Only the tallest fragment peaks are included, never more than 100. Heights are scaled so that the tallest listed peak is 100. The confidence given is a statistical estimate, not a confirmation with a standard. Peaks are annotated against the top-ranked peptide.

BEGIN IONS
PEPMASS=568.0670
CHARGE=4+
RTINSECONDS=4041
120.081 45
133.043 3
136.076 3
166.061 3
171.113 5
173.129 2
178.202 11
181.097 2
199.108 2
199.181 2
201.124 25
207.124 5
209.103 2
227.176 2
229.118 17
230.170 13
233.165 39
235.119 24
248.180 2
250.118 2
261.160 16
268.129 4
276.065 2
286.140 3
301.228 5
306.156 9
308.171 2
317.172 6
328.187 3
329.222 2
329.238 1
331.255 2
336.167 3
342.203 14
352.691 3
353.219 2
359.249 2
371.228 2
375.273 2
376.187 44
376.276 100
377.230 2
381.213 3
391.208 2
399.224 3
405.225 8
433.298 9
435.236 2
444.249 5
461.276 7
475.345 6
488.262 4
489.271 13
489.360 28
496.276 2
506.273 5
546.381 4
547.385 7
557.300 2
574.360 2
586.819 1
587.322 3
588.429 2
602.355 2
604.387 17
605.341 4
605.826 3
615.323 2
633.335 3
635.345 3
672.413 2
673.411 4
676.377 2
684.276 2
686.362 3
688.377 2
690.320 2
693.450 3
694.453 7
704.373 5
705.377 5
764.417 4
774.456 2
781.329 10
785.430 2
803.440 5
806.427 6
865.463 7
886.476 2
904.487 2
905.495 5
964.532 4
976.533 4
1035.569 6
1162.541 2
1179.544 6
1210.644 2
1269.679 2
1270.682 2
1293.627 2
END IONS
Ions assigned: 376.28 y1, 489.36 y2, 604.39 y3, 764.42 y4, 865.46 y5, 964.53 y6, 1035.57 y7, 586.82 y8^2+, 1269.68 y9, 635.35 y9^2+, 261.16 b2, 376.19 b3, 489.27 b4, 602.36 b5, 359.25 y1-NH3, 233.17 a2, 461.28 a4, 574.36 a5, 171.11 int(AV), 173.13 int(SL-CO), 181.10 int(PT-H2O), 199.11 int(PT), 199.18 int(LL-CO), 201.12 int(SL), 207.12 int(PH-CO), 209.10 int(HA), 227.18 int(LL), 229.12 int(ID), 235.12 int(PH), 268.13 int(PTS-H2O), 276.07 int(C[Carbamidomethyl]D), 286.14 int(PTS), 306.16 int(PHA), 308.17 int(HAV), 342.20 int(IDL), 399.22 int(LPTS), 405.23 int(PHAV), 435.24 int(SLPH), 496.28 int(PTSLP), 506.27 int(PHAVT), 633.34 int(PTSLPH), 120.08 immonium F, 133.04 immonium C(cam), 230.17 tag ion, 1270.68 y9 13C
Suggested sequence: FIDLLPTSLPHAVTC[Carbamidomethyl]DIK[TMT6plex] (99%)
Modified residues: carbamidomethylation on C15 and a TMT 6/10/11-plex tag on K18; Precursor mass error: -0.1 ppm; Bonds covered: 13 of 17; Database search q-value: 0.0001; Source protein: Cytochrome P450 2C29 (Cyp2c29, Q64458); Protein's organism: Mus musculus; Neutral mass: 2268.239 Da; Order not fixed by the main ion series: F1-I2, P6-L9

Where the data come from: Species of origin: Mus musculus. Sample conditions: run type: fraction series; material: liver; genotype: Hlcs floxed; time: 24 h fasted; tmt mix: eGFP-injected control and iCre-injected Hlcs liver knockout; fraction: 10. Digestion was done with trypsin. Acquired on Orbitrap Fusion Lumos with HCD.